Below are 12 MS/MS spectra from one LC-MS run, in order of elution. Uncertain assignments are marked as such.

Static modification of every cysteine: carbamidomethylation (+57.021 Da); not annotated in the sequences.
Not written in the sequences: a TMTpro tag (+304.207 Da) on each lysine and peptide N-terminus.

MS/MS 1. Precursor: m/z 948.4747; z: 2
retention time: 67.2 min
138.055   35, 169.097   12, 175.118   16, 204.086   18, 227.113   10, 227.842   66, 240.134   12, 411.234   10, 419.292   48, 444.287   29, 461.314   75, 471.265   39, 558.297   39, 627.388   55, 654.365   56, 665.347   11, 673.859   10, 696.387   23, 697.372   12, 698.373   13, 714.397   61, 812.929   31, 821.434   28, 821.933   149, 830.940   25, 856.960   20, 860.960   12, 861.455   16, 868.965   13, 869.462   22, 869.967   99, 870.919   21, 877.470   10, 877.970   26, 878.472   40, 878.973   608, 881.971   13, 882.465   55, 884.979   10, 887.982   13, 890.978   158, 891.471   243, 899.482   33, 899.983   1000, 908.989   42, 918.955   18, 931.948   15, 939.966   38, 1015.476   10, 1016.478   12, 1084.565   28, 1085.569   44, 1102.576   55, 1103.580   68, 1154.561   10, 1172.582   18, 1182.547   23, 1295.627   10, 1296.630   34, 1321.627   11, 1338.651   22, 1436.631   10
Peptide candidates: {"RPS[+79.9663]PTSGDSRPAAGR": "fairly confident"}
Mods: phosphorylation on S3
Theoretical neutral mass: 1894.9335 Da
Bonds covered: 4 of 14
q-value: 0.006
Protein: RNA exonuclease 1 homolog (REXO1, Q8N1G1)
Residues: 457-471
Stretches of unproven order: P2-D8, S9-R10, P11-G14
Identified fragments:
mz,ion
175.12,y1
471.27,y5
714.40,y7
461.31,b1
1182.55,b8
696.39,y7-18
627.39,b3-98
1084.57,b8-98
697.37,a3
899.48,prec-98^2+

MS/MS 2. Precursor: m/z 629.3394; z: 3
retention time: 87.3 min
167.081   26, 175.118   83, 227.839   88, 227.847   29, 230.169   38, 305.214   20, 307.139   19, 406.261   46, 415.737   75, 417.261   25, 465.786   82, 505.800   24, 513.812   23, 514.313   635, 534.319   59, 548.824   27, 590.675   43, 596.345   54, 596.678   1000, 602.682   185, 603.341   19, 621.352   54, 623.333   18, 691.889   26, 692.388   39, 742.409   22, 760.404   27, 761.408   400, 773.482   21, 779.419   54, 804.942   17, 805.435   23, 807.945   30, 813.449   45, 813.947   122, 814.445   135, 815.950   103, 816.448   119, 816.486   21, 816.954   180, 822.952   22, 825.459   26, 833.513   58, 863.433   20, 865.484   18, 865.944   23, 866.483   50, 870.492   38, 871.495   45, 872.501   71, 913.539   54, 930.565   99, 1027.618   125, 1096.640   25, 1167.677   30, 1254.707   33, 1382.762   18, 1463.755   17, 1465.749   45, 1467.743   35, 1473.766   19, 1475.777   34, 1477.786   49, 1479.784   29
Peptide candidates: {"TQSAS[+79.9663]PPPKER": "confident"}
Mods: phosphorylation on S5
Theoretical neutral mass: 1884.9956 Da
Bonds covered: 8 of 10
Protein: LINE-1 retrotransposable element ORF1 protein (L1RE1, Q9UN81)
Residues: 14-24
Stretches of unproven order: P8-E10
Identified fragments:
mz,ion
175.12,y1
833.51,y4
417.26,y4^2+
930.57,y5
465.79,y5^2+
1027.62,y6
514.31,y6^2+
406.26,b1
534.32,b2
621.35,b3
692.39,b4
816.49,y4-17
913.54,y5-17
505.80,y6-17^2+
1096.64,y7-98
548.82,y7-98^2+
1167.68,y8-98
1254.71,y9-98
1382.76,y10-98
691.89,y10-98^2+
603.34,b3-18
761.41,b5-98
596.68,prec-98^3+
623.33,prec-18^3+
305.21,cleaved tag

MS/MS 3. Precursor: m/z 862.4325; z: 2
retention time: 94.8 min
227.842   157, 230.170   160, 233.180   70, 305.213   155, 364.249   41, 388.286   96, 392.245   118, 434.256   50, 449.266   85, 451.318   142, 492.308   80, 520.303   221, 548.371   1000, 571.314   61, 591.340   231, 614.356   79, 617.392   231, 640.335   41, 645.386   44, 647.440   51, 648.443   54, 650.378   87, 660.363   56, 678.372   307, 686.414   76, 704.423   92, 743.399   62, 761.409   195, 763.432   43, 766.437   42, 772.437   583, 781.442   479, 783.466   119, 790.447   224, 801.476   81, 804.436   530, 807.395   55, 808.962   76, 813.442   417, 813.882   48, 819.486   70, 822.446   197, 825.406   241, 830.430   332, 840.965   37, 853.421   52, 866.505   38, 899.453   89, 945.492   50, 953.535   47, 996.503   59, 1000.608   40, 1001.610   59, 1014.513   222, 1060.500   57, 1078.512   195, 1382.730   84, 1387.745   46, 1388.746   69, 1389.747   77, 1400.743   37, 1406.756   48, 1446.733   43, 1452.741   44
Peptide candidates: {"SGAASM[+15.9949]PSS[+79.9663]PK": "fairly confident"}
Mods: oxidation on M6 and phosphorylation on S9
Theoretical neutral mass: 1722.8509 Da
Bonds covered: 8 of 10
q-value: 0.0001
Protein: Pleckstrin homology-like domain family B member 2 (PHLDB2, Q86SQ0)
Residues: 196-206
Stretches of unproven order: P7-S9
Identified fragments:
mz,ion
451.32,y1
548.37,y2
899.45,y5
392.25,b1
449.27,b2
520.30,b3
591.34,b4
678.37,b5
825.41,b6
617.39,y3-98
704.42,y4-98
801.48,y5-98
660.36,b5-18
761.41,b6-64
807.40,b6-18
945.49,b8-64
1078.51,b9-98
364.25,a1
492.31,a3
650.38,a5
813.44,prec-98^2+
830.43,prec-64^2+
853.42,prec-18^2+
305.21,cleaved tag

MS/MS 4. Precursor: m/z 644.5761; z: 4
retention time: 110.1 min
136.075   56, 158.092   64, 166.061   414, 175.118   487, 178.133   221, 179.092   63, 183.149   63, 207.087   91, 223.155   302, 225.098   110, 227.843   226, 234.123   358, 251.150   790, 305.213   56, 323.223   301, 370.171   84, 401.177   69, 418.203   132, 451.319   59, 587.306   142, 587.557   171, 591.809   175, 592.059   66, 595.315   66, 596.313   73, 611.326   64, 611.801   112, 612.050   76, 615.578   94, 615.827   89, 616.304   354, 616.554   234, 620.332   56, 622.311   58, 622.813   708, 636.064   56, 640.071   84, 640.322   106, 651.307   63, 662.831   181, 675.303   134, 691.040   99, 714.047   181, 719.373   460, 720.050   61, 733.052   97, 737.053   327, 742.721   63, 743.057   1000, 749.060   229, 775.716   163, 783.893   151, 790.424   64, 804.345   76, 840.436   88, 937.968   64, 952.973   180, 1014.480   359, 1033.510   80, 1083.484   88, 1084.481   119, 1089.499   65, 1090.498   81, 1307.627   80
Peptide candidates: {"LHS[+79.9663]SSLELGPRPLEQENER": "tentative", "LHSS[+79.9663]SLELGPRPLEQENER": "doubtful", "LHSSS[+79.9663]LELGPRPLEQENER": "doubtful"}
The doubt is over which residue is modified.
Protein: Cerebellar degeneration-related protein 2-like (CDR2L, Q86X02)
Residues: 176-194
Identified fragments, assuming the first:
mz,ion
175.12,y1
418.20,y3
675.30,y5
804.35,y6
1014.48,y8
662.83,y11^2+
719.37,y12^2+
783.89,y13^2+
840.44,y14^2+
158.09,y1-17
401.18,y3-17
1307.63,y11-17
640.07,prec-18^4+
640.32,prec-17^4+
305.21,cleaved tag

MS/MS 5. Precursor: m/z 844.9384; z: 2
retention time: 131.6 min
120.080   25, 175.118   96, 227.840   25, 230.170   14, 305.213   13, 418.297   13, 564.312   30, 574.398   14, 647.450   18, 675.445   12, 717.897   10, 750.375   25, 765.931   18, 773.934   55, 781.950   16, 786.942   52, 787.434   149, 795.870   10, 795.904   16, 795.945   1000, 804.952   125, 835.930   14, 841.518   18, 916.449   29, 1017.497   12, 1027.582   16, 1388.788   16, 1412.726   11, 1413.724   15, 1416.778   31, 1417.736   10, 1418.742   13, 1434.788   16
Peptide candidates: {"IRTPS[+79.9663]GEFLER": "fairly confident"}
Mods: phosphorylation on S5
Theoretical neutral mass: 1687.8619 Da
Bonds covered: 6 of 10
Protein: FAS-associated factor 1 (FAF1, Q9UNN5)
Residues: 578-588
Stretches of unproven order: P4-S5, G6-E7, F8-E10
Identified fragments:
mz,ion
175.12,y1
564.31,y4
750.38,y6
418.30,b1
574.40,b2
675.45,b3
916.45,y8-98
1017.50,y9-98
841.52,b5-98
1027.58,b7-98
1416.78,b10-98
647.45,a3
795.95,prec-98^2+
835.93,prec-18^2+
120.08,immonium F
305.21,cleaved tag

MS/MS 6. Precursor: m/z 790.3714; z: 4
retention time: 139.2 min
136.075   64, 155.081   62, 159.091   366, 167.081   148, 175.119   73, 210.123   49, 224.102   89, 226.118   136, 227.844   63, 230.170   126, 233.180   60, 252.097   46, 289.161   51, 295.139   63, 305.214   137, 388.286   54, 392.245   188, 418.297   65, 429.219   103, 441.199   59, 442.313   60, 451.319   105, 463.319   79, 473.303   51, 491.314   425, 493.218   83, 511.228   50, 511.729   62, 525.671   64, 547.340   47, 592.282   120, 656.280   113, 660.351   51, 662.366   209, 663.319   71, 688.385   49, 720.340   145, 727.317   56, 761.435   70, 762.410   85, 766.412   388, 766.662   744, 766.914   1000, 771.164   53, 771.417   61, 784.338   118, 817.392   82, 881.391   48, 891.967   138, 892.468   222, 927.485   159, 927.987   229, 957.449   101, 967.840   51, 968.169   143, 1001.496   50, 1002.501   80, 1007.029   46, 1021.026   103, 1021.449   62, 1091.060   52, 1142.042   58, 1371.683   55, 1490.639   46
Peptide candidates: {"SVPQSGPTVRPQEDAWAS[+79.9663]PGAYGM[+15.9949]GGR": "fairly confident"}
Mods: phosphorylation on S18 and oxidation on M24
Theoretical neutral mass: 3157.4613 Da
Bonds covered: 11 of 26
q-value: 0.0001
Protein: BAG family molecular chaperone regulator 4 (BAG4, O95429)
Residues: 228-254
Stretches of unproven order: P3-D14, W16-S18, G23-M24
Identified fragments:
mz,ion
175.12,y1
289.16,y3
493.22,y5
656.28,y6
727.32,y7
784.34,y8
881.39,y9
441.20,y9^2+
392.25,b1
491.31,b2
891.97,b14^2+
927.49,b15^2+
429.22,y5-64
592.28,y6-64
663.32,y7-64
720.34,y8-64
817.39,y9-64
1021.45,y11-98
511.23,y11-98^2+
473.30,b2-18
463.32,a2
226.12,internal PGA
136.08,immonium Y
159.09,immonium W
305.21,cleaved tag
511.73,y11-98^2+ iso1
892.47,b14^2+ iso1
927.99,b15^2+ iso1

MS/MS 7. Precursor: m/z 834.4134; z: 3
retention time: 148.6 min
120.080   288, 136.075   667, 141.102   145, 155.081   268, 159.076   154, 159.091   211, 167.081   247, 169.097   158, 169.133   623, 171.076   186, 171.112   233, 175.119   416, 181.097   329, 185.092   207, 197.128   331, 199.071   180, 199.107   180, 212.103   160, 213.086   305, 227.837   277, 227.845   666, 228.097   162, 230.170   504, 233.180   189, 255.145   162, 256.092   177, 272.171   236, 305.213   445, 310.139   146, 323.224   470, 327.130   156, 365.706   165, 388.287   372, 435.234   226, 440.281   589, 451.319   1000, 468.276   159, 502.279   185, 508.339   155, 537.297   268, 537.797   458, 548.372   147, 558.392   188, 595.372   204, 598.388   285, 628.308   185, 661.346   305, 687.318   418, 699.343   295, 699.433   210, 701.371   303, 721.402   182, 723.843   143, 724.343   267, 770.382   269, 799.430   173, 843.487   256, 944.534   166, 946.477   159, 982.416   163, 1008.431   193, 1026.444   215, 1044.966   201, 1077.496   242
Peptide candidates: {"SAES[+79.9663]PTSPVTSETGSTFK": "leaning"}
Identified fragments:
mz,ion
451.32,y1
598.39,y2
699.43,y3
843.49,y5
944.53,y6
537.30,y7^2+
661.35,b4-98
946.48,b7-98
1026.44,b7-18
120.08,immonium F
305.21,cleaved tag

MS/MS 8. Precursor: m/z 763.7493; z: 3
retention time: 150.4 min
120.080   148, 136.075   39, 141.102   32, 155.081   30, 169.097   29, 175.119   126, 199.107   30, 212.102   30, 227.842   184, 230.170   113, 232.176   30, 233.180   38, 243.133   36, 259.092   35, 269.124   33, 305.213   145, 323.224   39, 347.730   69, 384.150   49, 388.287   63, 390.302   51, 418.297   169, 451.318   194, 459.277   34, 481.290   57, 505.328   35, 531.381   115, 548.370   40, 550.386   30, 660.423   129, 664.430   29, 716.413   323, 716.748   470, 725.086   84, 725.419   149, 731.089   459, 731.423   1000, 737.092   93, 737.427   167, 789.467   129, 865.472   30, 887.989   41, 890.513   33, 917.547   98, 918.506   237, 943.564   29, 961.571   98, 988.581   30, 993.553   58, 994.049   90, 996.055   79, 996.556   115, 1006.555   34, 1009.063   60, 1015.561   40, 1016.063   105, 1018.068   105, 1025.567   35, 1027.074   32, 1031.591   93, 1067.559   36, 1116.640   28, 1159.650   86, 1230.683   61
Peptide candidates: {"LLEEEIQAPTS[+79.9663]SKR": "tentative", "LLEEEIQAPT[+79.9663]SSKR": "doubtful", "LLEEEIQAPTSS[+79.9663]KR": "doubtful"}
The doubt is over which residue is modified.
Protein: RNA polymerase II-associated factor 1 homolog (PAF1, Q8N7H5)
Residues: 107-120
Identified fragments, assuming the first:
mz,ion
175.12,y1
347.73,y3^2+
418.30,b1
531.38,b2
660.42,b3
789.47,b4
918.51,b5
1031.59,b6
1159.65,b7
1230.68,b8
961.57,y6-98
481.29,y6-98^2+
390.30,a1
890.51,a5
731.09,prec-98^3+
305.21,cleaved tag
731.42,prec-98^3+ iso1

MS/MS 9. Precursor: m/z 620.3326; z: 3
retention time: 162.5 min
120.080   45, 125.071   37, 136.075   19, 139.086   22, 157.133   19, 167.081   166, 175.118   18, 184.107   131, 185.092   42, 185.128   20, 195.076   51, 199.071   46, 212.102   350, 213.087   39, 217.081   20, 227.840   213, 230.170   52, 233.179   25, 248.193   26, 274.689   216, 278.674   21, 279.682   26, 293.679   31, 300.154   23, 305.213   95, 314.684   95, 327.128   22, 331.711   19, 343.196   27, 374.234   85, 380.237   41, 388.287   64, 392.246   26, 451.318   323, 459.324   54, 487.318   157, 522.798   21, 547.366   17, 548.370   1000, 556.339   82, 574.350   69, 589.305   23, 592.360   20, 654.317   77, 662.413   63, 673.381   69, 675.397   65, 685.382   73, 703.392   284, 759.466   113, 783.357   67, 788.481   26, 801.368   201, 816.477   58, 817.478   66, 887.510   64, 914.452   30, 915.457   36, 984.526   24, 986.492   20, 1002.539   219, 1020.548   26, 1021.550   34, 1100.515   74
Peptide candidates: {"S[+79.9663]LSELADPNPK": "leaning", "SLS[+79.9663]ELADPNPK": "doubtful"}
The doubt is over which residue is modified.
Protein: PH and SEC7 domain-containing protein 1 (PSD, A5PKW4)
Residues: 720-730
Identified fragments, assuming the first:
mz,ion
451.32,y1
548.37,y2
274.69,y2^2+
662.41,y3
331.71,y3^2+
759.47,y4
380.24,y4^2+
801.37,b4
914.45,b5
1100.52,b7
685.38,y10-18^2+
487.32,b2-98
574.35,b3-98
654.32,b3-18
703.39,b4-98
783.36,b4-18
816.48,b5-98
887.51,b6-98
1002.54,b7-98
157.13,internal LA-28
184.11,internal PN-28
185.09,internal DP-28
185.13,internal LA
199.07,internal SE-18
212.10,internal PN
213.09,internal DP
217.08,internal SE
300.15,internal LAD
327.13,internal DPN
305.21,cleaved tag

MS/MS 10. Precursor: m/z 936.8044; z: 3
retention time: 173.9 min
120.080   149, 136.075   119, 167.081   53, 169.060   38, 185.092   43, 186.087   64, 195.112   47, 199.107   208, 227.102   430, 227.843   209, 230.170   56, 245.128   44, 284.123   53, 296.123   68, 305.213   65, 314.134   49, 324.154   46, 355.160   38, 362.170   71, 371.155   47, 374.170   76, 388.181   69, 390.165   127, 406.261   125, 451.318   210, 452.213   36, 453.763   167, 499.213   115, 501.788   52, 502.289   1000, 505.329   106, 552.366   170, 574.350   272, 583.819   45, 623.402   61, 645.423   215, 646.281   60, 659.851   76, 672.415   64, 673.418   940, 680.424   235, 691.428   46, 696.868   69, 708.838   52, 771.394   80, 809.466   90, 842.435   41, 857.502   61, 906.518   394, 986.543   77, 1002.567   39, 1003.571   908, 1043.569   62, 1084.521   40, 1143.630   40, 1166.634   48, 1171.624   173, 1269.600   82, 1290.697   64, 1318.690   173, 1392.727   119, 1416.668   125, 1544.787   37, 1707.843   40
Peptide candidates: {"TVS[+79.9663]VPSEGQFPEYPPEGATK": "fairly confident"}
Mods: phosphorylation on S3
Theoretical neutral mass: 2807.3916 Da
Bonds covered: 14 of 19
Protein: Isoform 2 of Ras GTPase-activating protein nGAP (RASAL2, Q9UJF2-2)
Residues: 132-151
Stretches of unproven order: S3-V4, P5-E7, G8-Q9, P11-E12
Identified fragments:
mz,ion
451.32,y1
552.37,y2
623.40,y3
680.42,y4
809.47,y5
906.52,y6
453.76,y6^2+
1003.57,y7
502.29,y7^2+
1166.63,y8
583.82,y8^2+
1392.73,y10
696.87,y10^2+
406.26,b1
505.33,b2
771.39,b4
1084.52,b7
1269.60,b9
1416.67,b10
574.35,b3-98
673.42,b4-98
857.50,b6-98
986.54,b7-98
1043.57,b8-98
1171.62,b9-98
1318.69,b10-98
1544.79,b12-98
1707.84,b13-98
167.08,internal PS-18
185.09,internal PS
186.09,internal GQ
195.11,internal PP
199.11,internal PE-28
227.10,internal PE
245.13,internal FP
284.12,internal PEG
296.12,internal PSE-18
314.13,internal PSE
324.15,internal PPE
355.16,internal PEGA
371.16,internal PSEG
374.17,internal FPE
390.17,internal PEY
452.21,internal PPEGA
499.21,internal PSEGQ
646.28,internal PSEGQF
120.08,immonium F
136.08,immonium Y
305.21,cleaved tag

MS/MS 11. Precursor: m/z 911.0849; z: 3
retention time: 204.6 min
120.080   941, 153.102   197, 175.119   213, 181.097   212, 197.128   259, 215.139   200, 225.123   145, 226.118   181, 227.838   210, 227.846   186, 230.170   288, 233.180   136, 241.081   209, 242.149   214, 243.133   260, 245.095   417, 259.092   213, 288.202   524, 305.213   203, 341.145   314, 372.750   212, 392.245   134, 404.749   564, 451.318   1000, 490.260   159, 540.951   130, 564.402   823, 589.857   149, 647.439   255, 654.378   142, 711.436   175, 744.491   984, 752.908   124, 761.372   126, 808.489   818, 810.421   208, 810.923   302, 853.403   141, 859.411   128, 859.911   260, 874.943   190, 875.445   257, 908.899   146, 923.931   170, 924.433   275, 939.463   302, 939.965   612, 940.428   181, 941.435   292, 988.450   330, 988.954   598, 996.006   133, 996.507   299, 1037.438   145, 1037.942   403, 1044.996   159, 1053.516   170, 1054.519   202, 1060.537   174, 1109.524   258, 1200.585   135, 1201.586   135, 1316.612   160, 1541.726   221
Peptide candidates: {"SSSGS[+79.9663]SVQSPQDFLSFTDSDLR": "doubtful", "SSSGSS[+79.9663]VQSPQDFLSFTDSDLR": "doubtful", "SS[+79.9663]SGSSVQSPQDFLSFTDSDLR": "doubtful", "SSS[+79.9663]GSSVQSPQDFLSFTDSDLR": "doubtful"}
The doubt is over which residue is modified.
Protein: Protein AF-10 (MLLT10, P55197)
Residues: 362-383
Identified fragments, assuming the first:
mz,ion
175.12,y1
288.20,y2
490.26,y4
853.40,y7
940.43,y8
1053.52,y9
1200.59,y10
392.25,b1
120.08,immonium F
305.21,cleaved tag
1054.52,y9 iso1
1201.59,y10 iso1

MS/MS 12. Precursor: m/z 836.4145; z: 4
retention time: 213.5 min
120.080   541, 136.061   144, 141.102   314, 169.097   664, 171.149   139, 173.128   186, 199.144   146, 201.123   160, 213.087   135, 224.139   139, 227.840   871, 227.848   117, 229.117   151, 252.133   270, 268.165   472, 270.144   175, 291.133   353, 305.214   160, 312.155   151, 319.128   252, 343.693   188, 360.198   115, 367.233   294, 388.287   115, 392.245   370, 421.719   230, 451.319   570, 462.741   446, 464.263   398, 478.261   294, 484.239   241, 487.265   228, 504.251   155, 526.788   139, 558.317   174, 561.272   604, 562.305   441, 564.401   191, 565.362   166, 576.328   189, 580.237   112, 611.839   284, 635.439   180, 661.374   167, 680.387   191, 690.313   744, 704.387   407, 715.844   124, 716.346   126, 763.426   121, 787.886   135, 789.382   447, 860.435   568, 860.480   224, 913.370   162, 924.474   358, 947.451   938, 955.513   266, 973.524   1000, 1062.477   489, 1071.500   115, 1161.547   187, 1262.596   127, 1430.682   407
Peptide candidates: {"SPSQS[+79.9663]SLPAVVVETFPATVNGTVEGGSGAGR": "tentative", "SPSQSS[+79.9663]LPAVVVETFPATVNGTVEGGSGAGR": "doubtful"}
The doubt is over which residue is modified.
Protein: Isoform BIN1-10-13 of Myc box-dependent-interacting protein 1 (BIN1, O00499-9)
Residues: 300-330
Identified fragments, assuming the first:
mz,ion
360.20,y4
504.25,y6
561.27,y7
690.31,y8
789.38,y9
947.45,y11
392.25,b1
576.33,b3
704.39,b4
1071.50,b7
558.32,b3-18
860.44,b6-98
973.52,b7-98
252.13,internal PAT-18
268.17,internal PAV
270.14,internal PAT
367.23,internal PAVV
120.08,immonium F
305.21,cleaved tag

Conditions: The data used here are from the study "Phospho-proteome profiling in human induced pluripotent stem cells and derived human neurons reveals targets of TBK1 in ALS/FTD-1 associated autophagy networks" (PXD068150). The biological material was derived from Homo sapiens. The sample: method: TMTpro 18-plex, Orbitrap HCD MS2. Protease: trypsin. Ion dissociation was performed by HCD.